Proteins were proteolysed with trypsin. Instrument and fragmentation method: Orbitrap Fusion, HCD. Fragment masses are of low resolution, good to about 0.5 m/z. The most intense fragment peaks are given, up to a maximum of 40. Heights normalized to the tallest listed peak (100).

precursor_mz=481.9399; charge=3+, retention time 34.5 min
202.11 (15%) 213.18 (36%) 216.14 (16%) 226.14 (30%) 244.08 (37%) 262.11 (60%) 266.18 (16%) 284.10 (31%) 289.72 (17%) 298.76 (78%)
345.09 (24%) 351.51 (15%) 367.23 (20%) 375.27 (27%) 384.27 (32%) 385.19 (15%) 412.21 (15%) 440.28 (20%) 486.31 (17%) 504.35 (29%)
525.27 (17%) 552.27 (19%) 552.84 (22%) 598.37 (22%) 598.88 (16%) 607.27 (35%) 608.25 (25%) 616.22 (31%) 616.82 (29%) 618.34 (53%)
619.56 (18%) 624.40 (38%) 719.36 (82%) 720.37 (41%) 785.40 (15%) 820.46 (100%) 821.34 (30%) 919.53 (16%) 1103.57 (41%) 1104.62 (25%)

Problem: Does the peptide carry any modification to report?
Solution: No, there is none to report.

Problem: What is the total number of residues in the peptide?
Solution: Residues: 13.

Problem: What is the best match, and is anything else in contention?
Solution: LVKPSVTTNEIDK
Certainty: 99%

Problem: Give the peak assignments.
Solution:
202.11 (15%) [unknown] 213.18 (36%) [b2] 216.14 (16%) [unknown] 226.14 (30%) [unknown] 244.08 (37%) [unknown] 262.11 (60%) [y2] 266.18 (16%) [unknown] 284.10 (31%) [unknown] 289.72 (17%) [unknown] 298.76 (78%) [unknown]
345.09 (24%) [unknown] 351.51 (15%) [unknown] 367.23 (20%) [unknown] 375.27 (27%) [y3] 384.27 (32%) [unknown] 385.19 (15%) [unknown] 412.21 (15%) [unknown] 440.28 (20%) [unknown] 486.31 (17%) [y4-H2O] 504.35 (29%) [y4]
525.27 (17%) [b5] 552.27 (19%) [y10^2+] 552.84 (22%) [unknown] 598.37 (22%) [unknown] 598.88 (16%) [unknown] 607.27 (35%) [unknown] 608.25 (25%) [unknown] 616.22 (31%) [y11^2+] 616.82 (29%) [unknown] 618.34 (53%) [y5]
619.56 (18%) [unknown] 624.40 (38%) [b6] 719.36 (82%) [y6] 720.37 (41%) [y6 13C] 785.40 (15%) [unknown] 820.46 (100%) [y7] 821.34 (30%) [y7 13C] 919.53 (16%) [y8] 1103.57 (41%) [y10] 1104.62 (25%) [y10 13C]

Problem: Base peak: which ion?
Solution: mz=820.46; ion=y7; description=the last 7 residues (TTNEIDK), charge 1+

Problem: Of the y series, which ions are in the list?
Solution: y2, y3, y4, y5, y6, y7, y8, y10 and y11.

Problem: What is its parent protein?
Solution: Methionine aminopeptidase 1B, chloroplastic (MAP1B, Q9FV52), residues 152 to 164; number of other genes with the same peptide: 5.